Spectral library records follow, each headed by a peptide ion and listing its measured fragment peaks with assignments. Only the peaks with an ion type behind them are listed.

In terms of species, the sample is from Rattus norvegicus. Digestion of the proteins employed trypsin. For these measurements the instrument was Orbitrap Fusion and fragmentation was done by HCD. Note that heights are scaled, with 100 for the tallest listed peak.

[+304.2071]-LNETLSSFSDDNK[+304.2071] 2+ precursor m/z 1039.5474
305.215	94	whole tag
345.141	8	internal NET
390.304	46	a(1)
418.299	100	b(1)
451.320	88	y(1)
532.342	34	b(2)
548.335	8	y(2)-NH3
565.363	70	y(2)
633.389	10	a(3)
661.384	47	b(3)
680.390	37	y(3)
744.421	10	b(4)-H2O
762.431	38	b(4)
795.420	8	y(4)
847.523	8	a(5)
875.516	27	b(5)
882.449	18	y(5)
962.549	16	b(6)
1029.515	11	y(6)
1031.043	15	precursor-NH3^2
1049.581	16	b(7)
1116.549	12	y(7)
1117.547	13	y(7) M+1
1203.580	15	y(8)
1204.584	20	y(8) M+1
1399.709	12	y(10)-H2O
Est. probability: 99%

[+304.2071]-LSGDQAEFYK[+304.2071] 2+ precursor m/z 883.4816
136.076	9	Imm-Y
305.214	99	whole tag
390.303	50	a(1)
418.298	99	b(1)
451.320	100	y(1)
505.330	27	b(2)
562.352	12	b(3)
614.383	64	y(2)
677.378	97	b(4)
761.451	54	y(3)
777.442	11	a(5)
805.437	47	b(5)
874.480	9	precursor-H2O^2
876.473	38	b(6)
890.493	31	y(4)
961.530	16	y(5)
1005.516	63	b(7)
1072.565	14	y(6)-NH3
1089.589	21	y(6)
1124.588	11	a(8)
1152.585	31	b(8)
1287.654	11	a(9)
1315.648	14	b(9)
1348.670	18	y(9)
Est. probability: 99%

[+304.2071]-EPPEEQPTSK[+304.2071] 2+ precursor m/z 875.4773
305.214	19	whole tag
324.156	7	internal PPE
356.145	6	internal PEE
406.262	30	a(1)
434.257	100	b(1)
451.320	13	y(1)
453.198	12	internal PPEE
484.204	6	internal PEEQ
531.310	6	b(2)
538.352	14	y(2)
581.257	21	internal PPEEQ
639.400	5	y(3)
658.855	15	y(9)^2
736.453	53	y(4)
757.406	4	b(4)
847.488	4	y(5)-NH3
866.973	5	precursor-NH3^2
1014.506	7	b(6)
1219.650	4	y(8)
1316.703	11	y(9)
Est. probability: 99%

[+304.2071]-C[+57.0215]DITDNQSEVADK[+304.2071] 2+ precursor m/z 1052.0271
305.215	36	whole tag
437.251	13	a(1)
451.320	100	y(1)
465.246	22	b(1)
566.347	25	y(2)
580.272	95	b(2)
637.384	51	y(3)
665.362	10	a(3)
693.355	24	b(3)
736.451	16	y(4)
794.404	8	b(4)
865.494	12	y(5)
909.431	40	b(5)
952.527	19	y(6)
1023.474	12	b(6)
1151.533	12	b(7)
1194.625	12	y(8)
1367.607	18	b(9)
1410.706	11	y(10)
1466.664	8	b(10)
Est. probability: 99%

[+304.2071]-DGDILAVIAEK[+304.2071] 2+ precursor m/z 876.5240
284.197	3	internal LAV
305.214	31	whole tag
420.241	39	b(1)
451.320	66	y(1)
477.264	4	b(2)
562.353	5	y(2)-H2O
580.363	28	y(2)
592.290	100	b(3)
651.400	54	y(3)
677.378	7	a(4)
705.374	55	b(4)
764.484	36	y(4)
790.463	7	a(5)
818.458	55	b(5)
861.500	5	a(6)
863.551	19	y(5)
867.521	4	precursor-H2O^2
889.495	76	b(6)
934.589	17	y(6)
960.568	4	a(7)
988.563	49	b(7)
1047.673	11	y(7)
1101.646	22	b(8)
1160.758	5	y(8)
1172.683	12	b(9)
1301.728	6	b(10)
1332.802	4	y(10)
Est. probability: 99%